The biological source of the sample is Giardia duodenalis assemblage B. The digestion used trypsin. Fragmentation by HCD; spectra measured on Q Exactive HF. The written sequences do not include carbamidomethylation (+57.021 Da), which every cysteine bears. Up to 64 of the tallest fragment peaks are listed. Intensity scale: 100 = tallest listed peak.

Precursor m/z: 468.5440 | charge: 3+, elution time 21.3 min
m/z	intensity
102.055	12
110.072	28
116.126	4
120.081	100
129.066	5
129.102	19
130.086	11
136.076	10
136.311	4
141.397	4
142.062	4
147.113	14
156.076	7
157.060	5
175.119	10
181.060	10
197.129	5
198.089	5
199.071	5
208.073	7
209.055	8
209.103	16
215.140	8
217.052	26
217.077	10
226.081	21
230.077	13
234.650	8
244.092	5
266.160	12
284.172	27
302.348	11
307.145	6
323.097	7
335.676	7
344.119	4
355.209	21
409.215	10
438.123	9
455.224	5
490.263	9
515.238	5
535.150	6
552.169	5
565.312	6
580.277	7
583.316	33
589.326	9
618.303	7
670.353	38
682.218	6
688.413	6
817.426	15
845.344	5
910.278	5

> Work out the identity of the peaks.
mz,ion
147.113,y1 +K
284.172,y2 +H
355.209,y3 +A
234.650,y4 2+ +L
583.316,y5 +D
670.353,y6 +S
335.676,y6 2+
817.426,y7 +F
409.215,y7 2+
244.092,b2 +EN
129.102,y1-H2O
130.086,y1-NH3
266.160,y2-H2O
565.312,y5-H2O
515.238,y9-NH3 2+
226.081,b2-H2O
102.055,a1
209.103,internal-AH
230.077,internal-ND
344.119,internal-NND
110.072,immonium H
120.081,immonium F

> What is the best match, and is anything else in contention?
ENNDNFSDLAHK (0.99)